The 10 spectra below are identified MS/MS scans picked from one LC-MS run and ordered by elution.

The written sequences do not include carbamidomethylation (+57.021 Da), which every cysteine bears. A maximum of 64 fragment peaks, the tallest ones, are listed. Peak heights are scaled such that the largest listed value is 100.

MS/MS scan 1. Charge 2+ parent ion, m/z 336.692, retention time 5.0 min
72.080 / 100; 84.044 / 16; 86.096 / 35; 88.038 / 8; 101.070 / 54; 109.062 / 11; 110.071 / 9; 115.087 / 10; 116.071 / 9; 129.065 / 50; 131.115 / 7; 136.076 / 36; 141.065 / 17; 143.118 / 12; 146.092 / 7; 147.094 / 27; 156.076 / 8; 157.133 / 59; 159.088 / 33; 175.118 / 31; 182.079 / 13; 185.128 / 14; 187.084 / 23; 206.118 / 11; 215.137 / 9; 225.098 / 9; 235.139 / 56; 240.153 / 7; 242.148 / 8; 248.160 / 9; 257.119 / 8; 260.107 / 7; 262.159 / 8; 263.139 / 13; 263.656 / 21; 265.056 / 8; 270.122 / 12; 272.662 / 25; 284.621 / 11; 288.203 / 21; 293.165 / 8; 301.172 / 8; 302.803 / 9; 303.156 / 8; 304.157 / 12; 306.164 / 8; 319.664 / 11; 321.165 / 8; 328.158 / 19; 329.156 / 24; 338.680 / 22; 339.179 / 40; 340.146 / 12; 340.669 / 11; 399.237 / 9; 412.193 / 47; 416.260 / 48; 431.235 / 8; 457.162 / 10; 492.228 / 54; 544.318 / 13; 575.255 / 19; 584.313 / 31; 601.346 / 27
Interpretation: AGQAIGR (high)
Identified fragments: 84.044 (imm Q-NH3) | 86.096 (imm L/I) | 101.070 (a2) | 129.065 (b2) | 175.118 (y1) | 242.148 (internal-AIG) | 257.119 (b3) | 272.662 (y5^2) | 301.172 (y6^2) | 328.158 (b4) | 399.237 (y4-NH3) | 416.260 (y4) | 544.318 (y5) | 584.313 (y6-NH3) | 601.346 (y6)

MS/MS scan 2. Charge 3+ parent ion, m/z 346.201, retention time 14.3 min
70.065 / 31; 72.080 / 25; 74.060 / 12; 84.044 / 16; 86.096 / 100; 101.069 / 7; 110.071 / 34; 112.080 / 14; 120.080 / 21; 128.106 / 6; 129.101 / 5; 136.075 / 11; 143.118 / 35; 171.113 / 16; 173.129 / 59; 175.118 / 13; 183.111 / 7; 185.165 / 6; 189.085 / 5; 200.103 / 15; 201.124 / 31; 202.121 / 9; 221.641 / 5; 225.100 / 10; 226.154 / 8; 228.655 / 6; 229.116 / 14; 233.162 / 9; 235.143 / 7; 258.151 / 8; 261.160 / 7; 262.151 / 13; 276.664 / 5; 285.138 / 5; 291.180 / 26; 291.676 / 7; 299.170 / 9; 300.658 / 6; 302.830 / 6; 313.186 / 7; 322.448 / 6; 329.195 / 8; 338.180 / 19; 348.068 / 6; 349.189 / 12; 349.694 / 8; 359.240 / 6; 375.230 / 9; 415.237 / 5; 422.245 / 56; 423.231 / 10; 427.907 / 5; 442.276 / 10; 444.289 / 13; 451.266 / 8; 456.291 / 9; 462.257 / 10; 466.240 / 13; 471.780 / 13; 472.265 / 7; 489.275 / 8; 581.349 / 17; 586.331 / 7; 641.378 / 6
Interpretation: LSHLPNLSR (very high)
Identified fragments: 70.065 (imm P) | 86.096 (imm L/I) | 110.071 (imm H) | 173.129 (a2) | 175.118 (y1) | 183.111 (b2-H2O) | 201.124 (b2) | 262.151 (y2) | 338.180 (b3) | 375.230 (y3) | 423.231 (b8-NH3^2) | 451.266 (b4) | 462.257 (y8^2) | 489.275 (y4) | 586.331 (y5)

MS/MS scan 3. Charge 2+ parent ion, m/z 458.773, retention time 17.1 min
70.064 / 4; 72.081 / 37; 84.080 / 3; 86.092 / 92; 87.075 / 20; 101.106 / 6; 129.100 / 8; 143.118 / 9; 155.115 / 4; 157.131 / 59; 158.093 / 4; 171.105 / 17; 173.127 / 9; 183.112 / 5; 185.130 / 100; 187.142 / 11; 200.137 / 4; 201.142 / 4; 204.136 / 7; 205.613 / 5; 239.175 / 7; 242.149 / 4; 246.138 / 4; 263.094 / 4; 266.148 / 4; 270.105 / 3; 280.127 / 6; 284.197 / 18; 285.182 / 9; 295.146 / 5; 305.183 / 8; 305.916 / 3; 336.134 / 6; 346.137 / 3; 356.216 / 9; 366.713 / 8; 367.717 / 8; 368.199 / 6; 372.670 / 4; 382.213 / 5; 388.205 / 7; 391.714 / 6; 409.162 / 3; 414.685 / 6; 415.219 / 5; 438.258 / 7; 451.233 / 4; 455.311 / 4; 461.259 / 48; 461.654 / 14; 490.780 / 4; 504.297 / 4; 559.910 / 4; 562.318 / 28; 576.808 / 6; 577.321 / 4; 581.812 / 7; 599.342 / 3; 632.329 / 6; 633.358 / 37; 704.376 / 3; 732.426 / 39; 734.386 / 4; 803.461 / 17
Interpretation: LAVAGLSTGK (very high)
Identified fragments: 72.081 (imm V) | 84.080 (imm K-NH3) | 101.106 (imm K) | 157.131 (a2) | 185.130 (b2) | 204.136 (y2) | 242.149 (internal-AVA) | 284.197 (b3) | 305.183 (y3) | 366.713 (y8^2) | 562.318 (y6) | 633.358 (y7) | 732.426 (y8) | 803.461 (y9)

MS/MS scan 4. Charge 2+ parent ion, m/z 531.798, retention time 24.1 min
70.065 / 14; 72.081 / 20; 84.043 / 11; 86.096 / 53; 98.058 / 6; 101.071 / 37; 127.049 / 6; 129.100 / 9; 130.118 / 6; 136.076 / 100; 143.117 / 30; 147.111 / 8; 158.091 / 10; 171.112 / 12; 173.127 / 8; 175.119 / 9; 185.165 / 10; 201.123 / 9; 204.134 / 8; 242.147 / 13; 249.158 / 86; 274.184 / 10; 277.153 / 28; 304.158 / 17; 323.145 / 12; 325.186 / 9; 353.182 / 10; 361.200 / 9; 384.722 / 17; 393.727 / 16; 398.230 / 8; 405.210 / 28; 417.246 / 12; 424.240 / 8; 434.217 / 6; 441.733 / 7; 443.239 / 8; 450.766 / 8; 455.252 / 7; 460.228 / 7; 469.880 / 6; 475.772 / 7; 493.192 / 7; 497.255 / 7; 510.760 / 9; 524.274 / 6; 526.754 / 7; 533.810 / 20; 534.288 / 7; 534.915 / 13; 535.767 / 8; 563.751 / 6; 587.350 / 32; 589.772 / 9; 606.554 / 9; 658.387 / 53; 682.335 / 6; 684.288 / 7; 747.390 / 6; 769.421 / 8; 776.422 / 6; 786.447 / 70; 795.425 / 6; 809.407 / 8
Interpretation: YLQAGILER (very high)
Identified fragments: 84.043 (imm E-H2O) | 86.096 (imm L/I) | 101.071 (imm Q) | 136.076 (imm Y) | 143.117 (internal-GI-CO) | 158.091 (y1-NH3) | 171.112 (internal-GI) | 175.119 (y1) | 249.158 (a2) | 277.153 (b2) | 304.158 (y2) | 384.722 (y7-H2O^2) | 393.727 (y7^2) | 405.210 (b3) | 417.246 (y3) | 587.350 (y5) | 658.387 (y6) | 769.421 (y7-NH3) | 786.447 (y7)

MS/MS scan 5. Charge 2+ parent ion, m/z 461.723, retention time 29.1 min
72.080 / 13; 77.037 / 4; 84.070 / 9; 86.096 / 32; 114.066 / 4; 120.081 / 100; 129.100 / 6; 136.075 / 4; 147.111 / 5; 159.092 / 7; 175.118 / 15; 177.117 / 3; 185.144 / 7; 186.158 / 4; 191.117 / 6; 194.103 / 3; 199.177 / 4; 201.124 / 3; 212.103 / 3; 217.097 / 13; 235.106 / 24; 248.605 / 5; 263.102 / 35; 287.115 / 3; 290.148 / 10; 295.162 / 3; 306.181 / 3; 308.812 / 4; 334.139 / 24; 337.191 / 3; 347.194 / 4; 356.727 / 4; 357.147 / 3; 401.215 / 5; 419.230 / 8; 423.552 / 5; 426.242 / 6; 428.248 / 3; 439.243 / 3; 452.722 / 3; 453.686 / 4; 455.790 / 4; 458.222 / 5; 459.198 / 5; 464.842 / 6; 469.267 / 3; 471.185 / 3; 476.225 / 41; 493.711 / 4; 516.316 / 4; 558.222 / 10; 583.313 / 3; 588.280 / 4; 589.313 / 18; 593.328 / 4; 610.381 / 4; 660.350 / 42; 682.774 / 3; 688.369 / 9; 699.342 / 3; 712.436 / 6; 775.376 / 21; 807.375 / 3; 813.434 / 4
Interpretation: FDALWDR (very high)
Identified fragments: 86.096 (imm L/I) | 120.081 (imm F) | 159.092 (imm W) | 175.118 (y1) | 235.106 (a2) | 263.102 (b2) | 290.148 (y2) | 295.162 (y4^2) | 334.139 (b3) | 452.722 (parent-H2O^2) | 458.222 (y3-H2O) | 459.198 (y3-NH3) | 476.225 (y3) | 589.313 (y4) | 660.350 (y5) | 775.376 (y6)

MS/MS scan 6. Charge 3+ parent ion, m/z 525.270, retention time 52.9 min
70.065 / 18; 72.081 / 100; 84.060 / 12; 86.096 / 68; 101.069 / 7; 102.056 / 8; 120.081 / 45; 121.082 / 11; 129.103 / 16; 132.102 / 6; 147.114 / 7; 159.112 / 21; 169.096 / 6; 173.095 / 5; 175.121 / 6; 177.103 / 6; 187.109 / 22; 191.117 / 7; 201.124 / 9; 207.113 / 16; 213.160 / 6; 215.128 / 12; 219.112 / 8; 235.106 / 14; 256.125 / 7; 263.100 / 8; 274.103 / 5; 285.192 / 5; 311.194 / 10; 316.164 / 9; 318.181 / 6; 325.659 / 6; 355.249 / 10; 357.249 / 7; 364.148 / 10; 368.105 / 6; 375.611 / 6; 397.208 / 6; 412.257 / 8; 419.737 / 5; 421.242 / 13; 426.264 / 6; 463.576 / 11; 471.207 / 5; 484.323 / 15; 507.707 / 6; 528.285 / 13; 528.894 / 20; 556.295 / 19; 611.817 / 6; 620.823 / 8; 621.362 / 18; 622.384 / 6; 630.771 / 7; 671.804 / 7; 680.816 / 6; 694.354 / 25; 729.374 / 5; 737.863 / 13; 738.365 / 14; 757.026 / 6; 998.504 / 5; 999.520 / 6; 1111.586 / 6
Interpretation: VSFEIDFDHPVLR (very high)
Identified fragments: 70.065 (imm P) | 72.081 (imm V) | 86.096 (imm L/I) | 102.056 (imm E) | 120.081 (imm F) | 159.112 (a2) | 169.096 (b2-H2O) | 175.121 (y1) | 187.109 (b2) | 207.113 (internal-SF-CO) | 213.160 (internal-VL) | 235.106 (internal-SF) | 263.100 (internal-DF) | 311.194 (y5^2) | 316.164 (b3-H2O) | 364.148 (internal-SFE) | 484.323 (y4) | 556.295 (y9^2) | 611.817 (y10-H2O^2) | 620.823 (y10^2) | 694.354 (y11^2) | 737.863 (y12^2) | 738.365 (y12^2 13C) | 998.504 (y8) | 1111.586 (y9)

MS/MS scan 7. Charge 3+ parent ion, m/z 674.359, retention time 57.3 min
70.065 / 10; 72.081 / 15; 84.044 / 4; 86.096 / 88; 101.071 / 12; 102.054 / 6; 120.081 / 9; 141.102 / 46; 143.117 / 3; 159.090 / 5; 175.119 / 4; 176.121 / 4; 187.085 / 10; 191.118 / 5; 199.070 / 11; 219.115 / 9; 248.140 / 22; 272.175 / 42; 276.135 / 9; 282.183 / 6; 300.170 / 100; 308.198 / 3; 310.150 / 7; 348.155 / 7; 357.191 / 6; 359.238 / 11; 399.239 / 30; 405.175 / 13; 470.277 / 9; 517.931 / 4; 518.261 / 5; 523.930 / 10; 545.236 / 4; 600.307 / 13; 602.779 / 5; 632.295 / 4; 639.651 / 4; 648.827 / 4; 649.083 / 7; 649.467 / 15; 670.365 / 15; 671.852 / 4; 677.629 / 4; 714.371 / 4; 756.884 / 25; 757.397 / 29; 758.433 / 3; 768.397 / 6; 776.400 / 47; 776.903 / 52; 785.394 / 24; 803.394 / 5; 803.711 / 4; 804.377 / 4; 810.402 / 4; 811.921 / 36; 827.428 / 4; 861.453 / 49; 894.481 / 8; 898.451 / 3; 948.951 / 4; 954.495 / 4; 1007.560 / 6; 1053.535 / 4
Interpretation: LWVAPSCSLLHSPVDLAR (high)
Identified fragments: 70.065 (imm P) | 72.081 (imm V) | 86.096 (imm L/I) | 159.090 (imm W) | 175.119 (y1) | 272.175 (a2) | 300.170 (b2) | 357.191 (internal-WVA) | 359.238 (y3) | 399.239 (b3) | 470.277 (b4) | 545.236 (internal-PSCSL) | 776.400 (y14^2) | 776.903 (y14^2 13C) | 803.394 (y15-NH3^2) | 811.921 (y15^2) | 861.453 (y16^2) | 894.481 (y8) | 954.495 (y17^2) | 1007.560 (y9)

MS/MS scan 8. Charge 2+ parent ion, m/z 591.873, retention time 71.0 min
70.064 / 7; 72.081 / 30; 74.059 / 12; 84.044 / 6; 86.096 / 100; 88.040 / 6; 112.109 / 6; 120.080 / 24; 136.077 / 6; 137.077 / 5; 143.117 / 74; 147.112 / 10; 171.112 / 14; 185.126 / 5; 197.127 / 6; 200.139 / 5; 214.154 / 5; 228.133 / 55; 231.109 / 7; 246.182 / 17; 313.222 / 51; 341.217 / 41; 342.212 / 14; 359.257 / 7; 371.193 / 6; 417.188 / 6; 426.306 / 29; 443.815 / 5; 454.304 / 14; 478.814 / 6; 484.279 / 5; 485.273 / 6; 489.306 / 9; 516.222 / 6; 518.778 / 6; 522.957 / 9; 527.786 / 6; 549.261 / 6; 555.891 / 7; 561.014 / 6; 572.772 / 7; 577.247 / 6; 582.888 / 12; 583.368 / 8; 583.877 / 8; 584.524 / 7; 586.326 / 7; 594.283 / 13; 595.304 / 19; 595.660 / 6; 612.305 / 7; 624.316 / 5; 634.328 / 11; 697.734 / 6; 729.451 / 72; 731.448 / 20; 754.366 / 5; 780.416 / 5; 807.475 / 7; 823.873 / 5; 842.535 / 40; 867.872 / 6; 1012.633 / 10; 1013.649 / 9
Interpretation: GLGLLGAIELVK (very high)
Identified fragments: 72.081 (imm V) | 84.044 (imm E-H2O) | 86.096 (imm L/I) | 143.117 (a2) | 147.112 (y1) | 171.112 (b2) | 185.126 (internal-AI) | 200.139 (a3) | 228.133 (b3) | 246.182 (y2) | 313.222 (a4) | 341.217 (b4) | 371.193 (internal-GAIE) | 426.306 (a5) | 454.304 (b5) | 583.368 (parent-NH3^2) | 729.451 (y7) | 842.535 (y8) | 1012.633 (y10)

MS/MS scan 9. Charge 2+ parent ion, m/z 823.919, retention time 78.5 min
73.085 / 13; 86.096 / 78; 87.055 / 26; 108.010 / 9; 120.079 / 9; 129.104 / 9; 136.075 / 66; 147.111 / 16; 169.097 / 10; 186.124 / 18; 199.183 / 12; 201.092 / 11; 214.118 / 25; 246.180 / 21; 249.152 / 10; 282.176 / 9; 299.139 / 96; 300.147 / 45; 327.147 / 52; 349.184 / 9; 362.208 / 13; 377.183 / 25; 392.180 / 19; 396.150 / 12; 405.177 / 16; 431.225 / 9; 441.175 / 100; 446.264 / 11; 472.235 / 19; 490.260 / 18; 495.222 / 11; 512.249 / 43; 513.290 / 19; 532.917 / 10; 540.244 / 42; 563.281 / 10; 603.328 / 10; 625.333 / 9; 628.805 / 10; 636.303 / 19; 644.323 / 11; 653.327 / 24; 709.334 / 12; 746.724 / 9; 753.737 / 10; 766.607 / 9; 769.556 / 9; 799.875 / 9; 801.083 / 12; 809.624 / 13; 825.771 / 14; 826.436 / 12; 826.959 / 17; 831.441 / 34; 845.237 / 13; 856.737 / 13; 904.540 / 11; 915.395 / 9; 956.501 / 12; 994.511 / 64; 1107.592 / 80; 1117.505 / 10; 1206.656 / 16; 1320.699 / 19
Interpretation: YYNVIYDIIEDVK (very high)
Identified fragments: 86.096 (imm L/I) | 87.055 (imm N) | 136.075 (imm Y) | 147.111 (y1) | 186.124 (internal-NV-CO) | 214.118 (internal-NV) | 246.180 (y2) | 299.139 (a2) | 377.183 (internal-YNV) | 392.180 (internal-IYD) | 441.175 (b3) | 472.235 (y4-H2O) | 512.249 (a4) | 540.244 (b4) | 603.328 (y5) | 625.333 (a5) | 636.303 (b5-NH3) | 653.327 (b5) | 831.441 (y7) | 994.511 (y8) | 1107.592 (y9) | 1206.656 (y10) | 1320.699 (y11)

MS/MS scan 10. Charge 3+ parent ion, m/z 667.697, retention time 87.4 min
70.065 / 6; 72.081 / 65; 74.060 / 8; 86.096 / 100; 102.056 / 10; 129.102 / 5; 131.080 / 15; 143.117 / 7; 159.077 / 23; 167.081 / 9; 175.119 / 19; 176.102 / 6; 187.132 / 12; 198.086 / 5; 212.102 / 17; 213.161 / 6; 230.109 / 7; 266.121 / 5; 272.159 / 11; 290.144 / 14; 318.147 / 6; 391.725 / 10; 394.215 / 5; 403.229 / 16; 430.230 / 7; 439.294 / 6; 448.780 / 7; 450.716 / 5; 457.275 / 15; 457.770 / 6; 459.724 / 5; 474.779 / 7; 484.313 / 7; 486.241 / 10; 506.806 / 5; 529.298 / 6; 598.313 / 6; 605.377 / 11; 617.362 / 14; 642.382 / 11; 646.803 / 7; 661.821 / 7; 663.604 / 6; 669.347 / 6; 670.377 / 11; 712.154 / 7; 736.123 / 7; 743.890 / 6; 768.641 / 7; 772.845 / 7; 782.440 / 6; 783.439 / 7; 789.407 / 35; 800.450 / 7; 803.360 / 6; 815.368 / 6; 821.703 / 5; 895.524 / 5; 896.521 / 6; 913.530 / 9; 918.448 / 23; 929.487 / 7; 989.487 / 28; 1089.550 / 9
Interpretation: ASASLVLSALVAEGDTLIDR (very high)
Identified fragments: 72.081 (imm V) | 74.060 (imm T) | 86.096 (imm L/I) | 102.056 (imm E) | 131.080 (a2) | 159.077 (b2) | 175.119 (y1) | 212.102 (b3-H2O) | 213.161 (internal-LV) | 272.159 (internal-ASL) | 290.144 (y2) | 403.229 (y3) | 430.230 (b5) | 459.724 (y8^2) | 486.241 (y9-H2O^2) | 529.298 (b6) | 617.362 (y5) | 642.382 (b7) | 782.440 (b9-H2O) | 789.407 (y7) | 800.450 (b9) | 895.524 (b10-H2O) | 913.530 (b10) | 918.448 (y8) | 989.487 (y9)

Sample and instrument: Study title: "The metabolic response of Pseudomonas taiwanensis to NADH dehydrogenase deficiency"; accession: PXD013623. The sample is from Pseudomonas taiwanensis. Recorded for this sample: strain: VLB120; material: cells. Protein digestion was performed with trypsin. Measured on 6550 iFunnel Q-TOF LC/MS.